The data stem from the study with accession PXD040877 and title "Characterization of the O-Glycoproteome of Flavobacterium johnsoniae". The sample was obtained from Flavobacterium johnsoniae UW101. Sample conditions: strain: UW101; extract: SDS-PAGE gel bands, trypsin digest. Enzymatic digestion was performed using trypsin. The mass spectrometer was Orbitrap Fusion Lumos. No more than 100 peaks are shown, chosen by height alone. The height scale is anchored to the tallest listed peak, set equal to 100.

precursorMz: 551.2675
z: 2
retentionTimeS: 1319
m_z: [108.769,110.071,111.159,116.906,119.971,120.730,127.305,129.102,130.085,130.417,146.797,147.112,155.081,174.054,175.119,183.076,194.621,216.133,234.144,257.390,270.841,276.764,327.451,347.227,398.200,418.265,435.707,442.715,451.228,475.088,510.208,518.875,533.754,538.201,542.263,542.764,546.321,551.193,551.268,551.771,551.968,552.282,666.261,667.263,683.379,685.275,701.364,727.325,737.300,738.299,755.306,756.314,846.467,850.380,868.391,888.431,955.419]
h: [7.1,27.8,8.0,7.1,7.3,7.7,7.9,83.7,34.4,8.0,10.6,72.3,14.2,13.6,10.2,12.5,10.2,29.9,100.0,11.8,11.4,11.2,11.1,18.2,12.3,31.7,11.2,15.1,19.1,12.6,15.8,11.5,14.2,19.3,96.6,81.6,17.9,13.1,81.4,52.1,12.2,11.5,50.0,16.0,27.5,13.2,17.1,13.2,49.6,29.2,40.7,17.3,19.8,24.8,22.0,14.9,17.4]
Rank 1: EAW(+31.99)HQALSK
Certainty: 0.90
PTMs: dioxidation on W3 | Chemical formula: C48H72N14O16 | Calculated mass: 1100.5251 Da | Mass error: -4.2 ppm | Cleavages seen: 7 of 8 | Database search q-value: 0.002 | Source protein: Carboxyl-terminal processing peptidase-1 (Fjoh_1430, A5FK03) | Location: 683-691 | Observed mass: 1100.520 Da
Peak labels: y1 at 147.112, y2 at 234.144, y3 at 347.227, y4 at 418.265, y5 at 546.321, y6 at 683.379, y7++ at 451.228, b6 at 755.306, b7 at 868.391, b8 at 955.419, y1-H2O at 129.102, y1-NH3 at 130.085, y2-H2O at 216.133, y7-NH3++ at 442.715, b2-H2O at 183.076, b4-H2O at 538.201, b5-H2O at 666.261, b6-H2O at 737.300, b7-H2O at 850.380, p-H2O++ at 542.263, p++ at 551.268, Imm-H at 110.071, p-H2O++ iso1 at 542.764, p++ iso1 at 551.771, b5-H2O iso1 at 667.263, b6-H2O iso1 at 738.299, b6 iso1 at 756.314